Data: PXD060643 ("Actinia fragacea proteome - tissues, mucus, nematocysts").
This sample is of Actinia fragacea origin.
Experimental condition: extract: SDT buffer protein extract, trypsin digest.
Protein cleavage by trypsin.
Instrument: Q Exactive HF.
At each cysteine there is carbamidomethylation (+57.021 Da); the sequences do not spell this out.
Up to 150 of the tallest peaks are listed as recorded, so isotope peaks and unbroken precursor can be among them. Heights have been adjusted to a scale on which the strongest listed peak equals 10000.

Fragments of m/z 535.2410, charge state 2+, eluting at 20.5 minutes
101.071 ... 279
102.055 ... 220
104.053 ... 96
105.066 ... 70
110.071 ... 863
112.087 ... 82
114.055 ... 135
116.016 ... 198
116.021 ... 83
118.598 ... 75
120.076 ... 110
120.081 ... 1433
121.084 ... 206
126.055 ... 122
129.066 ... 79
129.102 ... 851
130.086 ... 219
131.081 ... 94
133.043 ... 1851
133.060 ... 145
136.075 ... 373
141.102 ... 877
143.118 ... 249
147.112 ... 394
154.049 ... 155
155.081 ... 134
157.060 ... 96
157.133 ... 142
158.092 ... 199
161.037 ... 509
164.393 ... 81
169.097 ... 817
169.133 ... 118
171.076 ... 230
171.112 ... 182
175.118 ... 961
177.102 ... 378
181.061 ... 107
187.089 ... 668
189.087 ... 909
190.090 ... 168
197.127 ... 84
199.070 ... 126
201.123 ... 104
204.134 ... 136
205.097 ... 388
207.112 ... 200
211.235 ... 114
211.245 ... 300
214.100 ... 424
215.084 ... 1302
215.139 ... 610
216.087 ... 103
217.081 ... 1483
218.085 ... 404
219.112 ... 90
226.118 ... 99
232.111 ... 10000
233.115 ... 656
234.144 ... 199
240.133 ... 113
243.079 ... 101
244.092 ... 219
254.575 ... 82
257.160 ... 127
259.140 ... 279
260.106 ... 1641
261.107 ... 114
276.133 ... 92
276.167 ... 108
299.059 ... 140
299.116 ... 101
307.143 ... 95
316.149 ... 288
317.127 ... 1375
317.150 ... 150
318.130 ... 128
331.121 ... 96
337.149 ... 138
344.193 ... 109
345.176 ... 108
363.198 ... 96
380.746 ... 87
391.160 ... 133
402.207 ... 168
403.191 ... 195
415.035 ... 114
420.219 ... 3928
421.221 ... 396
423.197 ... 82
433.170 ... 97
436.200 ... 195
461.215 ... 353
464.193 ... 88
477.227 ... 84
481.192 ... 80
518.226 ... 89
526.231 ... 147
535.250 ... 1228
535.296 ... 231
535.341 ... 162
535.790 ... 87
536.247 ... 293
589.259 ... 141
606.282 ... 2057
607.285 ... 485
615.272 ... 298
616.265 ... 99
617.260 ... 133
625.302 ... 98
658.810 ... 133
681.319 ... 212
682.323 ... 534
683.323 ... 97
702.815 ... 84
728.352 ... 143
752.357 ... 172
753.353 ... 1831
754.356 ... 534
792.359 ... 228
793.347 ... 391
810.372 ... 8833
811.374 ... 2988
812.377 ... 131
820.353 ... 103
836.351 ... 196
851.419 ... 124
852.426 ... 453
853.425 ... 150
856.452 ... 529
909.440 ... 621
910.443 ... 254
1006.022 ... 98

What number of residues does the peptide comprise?
The peptide has 10 residues.

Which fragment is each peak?
175.118 is y1 | 276.167 is y2 | 363.198 is y3 | 420.219 is y4 | 606.282 is y6 | 753.353 is y7 | 810.372 is y8 | 909.440 is y9 | 260.106 is b2 | 317.127 is b3 | 464.193 is b4 | 158.092 is y1-NH3 | 259.140 is y2-NH3 | 402.207 is y4-H2O | 403.191 is y4-NH3 | 589.259 is y6-NH3 | 792.359 is y8-H2O | 793.347 is y8-NH3 | 299.116 is b3-H2O | 133.043 is a1 | 232.111 is a2 | 436.200 is a4 | 526.231 is p-H2O++ | 171.076 is int(ST-H2O) | 177.102 is int(GF-CO) | 189.087 is int(ST) | 205.097 is int(GF) | 219.112 is int(FA) | 244.092 is int(ADG) | 276.133 is int(GFA) | 331.121 is int(ADGS) | 391.160 is int(GFAD) | 112.087 is imm(R-NH3) | 120.081 is imm(F) | 121.084 is imm(F) M+1 | 190.090 is int(ST) M+1 | 233.115 is a2 M+1 | 261.107 is b2 M+1 | 318.130 is b3 M+1 | 421.221 is y4 M+1 | 607.285 is y6 M+1 | 754.356 is y7 M+1 | 811.374 is y8 M+1 | 812.377 is y8 M+2 | 910.443 is y9 M+1

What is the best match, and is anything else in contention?
CVGFADGSTR (prob. 99%)

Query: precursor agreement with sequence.
That is an error of +1.5 ppm, since the calculated m/z is 535.2402.

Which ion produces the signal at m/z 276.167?
The signal at m/z 276.167 corresponds to y2, namely the last 2 residues (TR), charge 1+.

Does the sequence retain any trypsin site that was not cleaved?
None.

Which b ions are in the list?
b2, b3 and b4.